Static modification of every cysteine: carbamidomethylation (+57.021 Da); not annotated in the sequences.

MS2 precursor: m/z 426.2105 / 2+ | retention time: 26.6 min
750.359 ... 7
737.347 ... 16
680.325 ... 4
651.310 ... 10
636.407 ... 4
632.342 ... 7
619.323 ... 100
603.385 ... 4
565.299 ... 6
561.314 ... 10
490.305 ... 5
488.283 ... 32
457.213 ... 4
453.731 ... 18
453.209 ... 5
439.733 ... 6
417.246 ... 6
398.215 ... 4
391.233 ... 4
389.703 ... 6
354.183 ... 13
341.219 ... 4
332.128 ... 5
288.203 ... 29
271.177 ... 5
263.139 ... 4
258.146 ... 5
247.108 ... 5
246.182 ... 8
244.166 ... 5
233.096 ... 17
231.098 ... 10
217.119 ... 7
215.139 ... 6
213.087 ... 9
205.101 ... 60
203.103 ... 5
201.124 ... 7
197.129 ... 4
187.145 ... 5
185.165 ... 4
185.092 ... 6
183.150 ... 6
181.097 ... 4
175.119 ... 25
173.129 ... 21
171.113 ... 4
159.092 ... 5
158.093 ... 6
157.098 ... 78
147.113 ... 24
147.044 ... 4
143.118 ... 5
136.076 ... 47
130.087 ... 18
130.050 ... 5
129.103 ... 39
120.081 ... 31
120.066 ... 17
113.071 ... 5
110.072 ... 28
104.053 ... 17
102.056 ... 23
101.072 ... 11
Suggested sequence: TMMAELR, 0.99
Molecular formula: C34H62N10O11S2
Calculated mass: 850.4041 Da
Explained intensity: 37%
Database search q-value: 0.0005
Source protein: Phosphomannomutase (LOC116291174, A0A6P8HNG2)
Observed mass: 850.406 Da
Residues the ladder does not order: none
Labelled peaks: 102.056 -> immonium E | 104.053 -> immonium M | 158.093 -> y1-NH3 | 175.119 -> y1 | 205.101 -> a2 | 233.096 -> b2 | 271.177 -> y2-NH3 | 288.203 -> y2 | 332.128 -> internal MAE | 417.246 -> y3 | 488.283 -> y4 | 619.323 -> y5 | 750.359 -> y6

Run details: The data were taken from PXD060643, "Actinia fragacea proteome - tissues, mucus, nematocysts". Derived from Actinia fragacea. The sample: extract: SDT buffer protein extract, trypsin digest. Protein cleavage by trypsin. Fragmentation: HCD; instrument: Q Exactive HF.